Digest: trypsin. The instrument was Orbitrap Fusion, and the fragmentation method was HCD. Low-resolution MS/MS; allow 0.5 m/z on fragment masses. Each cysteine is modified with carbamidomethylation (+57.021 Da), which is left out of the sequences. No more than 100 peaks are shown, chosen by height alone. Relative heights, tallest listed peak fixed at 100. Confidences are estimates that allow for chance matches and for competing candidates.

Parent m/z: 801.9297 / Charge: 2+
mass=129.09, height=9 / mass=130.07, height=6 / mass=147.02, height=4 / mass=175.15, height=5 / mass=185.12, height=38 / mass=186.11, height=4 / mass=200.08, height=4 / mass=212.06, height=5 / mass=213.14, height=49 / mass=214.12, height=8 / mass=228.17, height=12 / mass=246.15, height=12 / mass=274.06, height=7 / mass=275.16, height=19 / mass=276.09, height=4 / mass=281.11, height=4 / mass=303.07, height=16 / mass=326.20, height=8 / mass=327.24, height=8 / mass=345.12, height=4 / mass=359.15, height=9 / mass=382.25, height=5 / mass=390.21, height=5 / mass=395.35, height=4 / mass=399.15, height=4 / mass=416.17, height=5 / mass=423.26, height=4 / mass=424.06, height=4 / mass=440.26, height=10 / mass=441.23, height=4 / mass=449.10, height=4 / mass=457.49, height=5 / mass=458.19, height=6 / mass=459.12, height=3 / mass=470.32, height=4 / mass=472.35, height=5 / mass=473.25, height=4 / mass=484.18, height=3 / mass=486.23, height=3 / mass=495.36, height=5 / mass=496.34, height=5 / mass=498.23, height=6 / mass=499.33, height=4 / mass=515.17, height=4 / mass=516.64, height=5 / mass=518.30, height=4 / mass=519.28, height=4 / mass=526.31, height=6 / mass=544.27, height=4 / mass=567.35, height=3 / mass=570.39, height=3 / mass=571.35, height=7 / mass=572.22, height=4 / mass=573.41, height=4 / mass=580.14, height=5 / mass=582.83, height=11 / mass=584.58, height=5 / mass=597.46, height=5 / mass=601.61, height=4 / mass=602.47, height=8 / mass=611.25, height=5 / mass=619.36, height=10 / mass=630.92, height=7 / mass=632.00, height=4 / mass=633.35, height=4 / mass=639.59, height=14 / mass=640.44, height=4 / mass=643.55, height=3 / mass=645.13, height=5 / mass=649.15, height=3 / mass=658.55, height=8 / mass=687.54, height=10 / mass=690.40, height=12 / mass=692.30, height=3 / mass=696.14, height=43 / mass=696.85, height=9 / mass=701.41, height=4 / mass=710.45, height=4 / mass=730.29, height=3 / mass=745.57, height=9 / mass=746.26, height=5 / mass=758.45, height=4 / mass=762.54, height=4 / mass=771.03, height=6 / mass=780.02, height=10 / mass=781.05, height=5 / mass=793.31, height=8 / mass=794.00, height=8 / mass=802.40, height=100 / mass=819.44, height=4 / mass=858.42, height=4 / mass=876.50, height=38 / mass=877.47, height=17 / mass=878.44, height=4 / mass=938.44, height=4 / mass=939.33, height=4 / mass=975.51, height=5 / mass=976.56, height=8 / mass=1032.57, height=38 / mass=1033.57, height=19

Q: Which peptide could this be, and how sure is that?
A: IVLNMGVGEATQDKK
Match confidence: secure

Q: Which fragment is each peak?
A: 213.14: b2; 696.14: y13++; 1032.57: y10; 876.50: y8; 185.12: a2; 1033.57: y10 M+1; 275.16: y2; 877.47: y8 M+1; 690.40: y6; 619.36: y5; 440.26: b4; 745.57: y14++; 129.09: y1-H2O; 326.20: b3; 571.35: b5; 390.21: y3; 975.51: y9; 611.25: b6-NH3; 710.45: b7-NH3; 819.44: y7; 147.02: y1; 441.23: b4 M+1; 858.42: y8-H2O; 423.26: b4-NH3; 518.30: y4

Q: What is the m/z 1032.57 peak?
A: m/z 1032.57 corresponds to y10, i.e. the last 10 residues (GVGEATQDKK), charge 1+.

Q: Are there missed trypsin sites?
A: Yes, 1; the enzyme did not cut after K14.

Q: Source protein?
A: Large ribosomal subunit protein uL5 (rplE, A0A147HZW6, Sphingomonas sanguinis), residues 38 to 52; it is shared, with other genes numbering 1.

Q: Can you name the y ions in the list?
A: y1, y2, y3, y4, y5, y6, y7, y8, y9, y10, y13 and y14.